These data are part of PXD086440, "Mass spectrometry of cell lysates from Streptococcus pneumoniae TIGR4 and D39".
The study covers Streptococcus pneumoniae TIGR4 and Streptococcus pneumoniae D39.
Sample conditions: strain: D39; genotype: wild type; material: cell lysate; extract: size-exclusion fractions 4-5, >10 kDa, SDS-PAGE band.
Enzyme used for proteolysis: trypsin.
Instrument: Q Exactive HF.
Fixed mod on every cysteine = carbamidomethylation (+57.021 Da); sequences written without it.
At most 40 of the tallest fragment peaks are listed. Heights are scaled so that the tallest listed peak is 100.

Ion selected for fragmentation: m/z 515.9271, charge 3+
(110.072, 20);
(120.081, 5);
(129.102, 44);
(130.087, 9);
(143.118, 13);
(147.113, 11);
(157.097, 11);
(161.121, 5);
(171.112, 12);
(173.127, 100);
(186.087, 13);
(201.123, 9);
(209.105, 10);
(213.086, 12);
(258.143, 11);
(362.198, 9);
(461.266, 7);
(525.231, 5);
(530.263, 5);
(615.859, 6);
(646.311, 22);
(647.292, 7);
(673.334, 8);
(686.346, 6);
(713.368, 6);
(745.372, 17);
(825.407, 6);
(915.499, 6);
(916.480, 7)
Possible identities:
1. SIGVGQYQHDVSQK [highly likely, 90%]
PTMs: none
Molecular formula: C66H104N20O23
Mass error: +0.7 ppm
Backbone bonds with an ion: 6 of 13
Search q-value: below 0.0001
Protein match: S1 RNA binding domain (SPD_0802, A0A0H2ZMZ1)
Residues: 447-460
Protein's organism: Streptococcus pneumoniae
Neutral mass: 1544.759 Da
What each peak is: 173.127 [a2] | 129.102 [y1-18] | 110.072 [imm(H)] | 186.087 [int GQ] | 143.118 [int IG-28] | 171.112 [int IG] | 258.143 [b3] | 157.097 [int GV] | 147.113 [y1] | 201.123 [b2] | 362.198 [y3] | 130.087 [y1-17] | 673.334 [y12^2] | 461.266 [y4] | 713.368 [y6]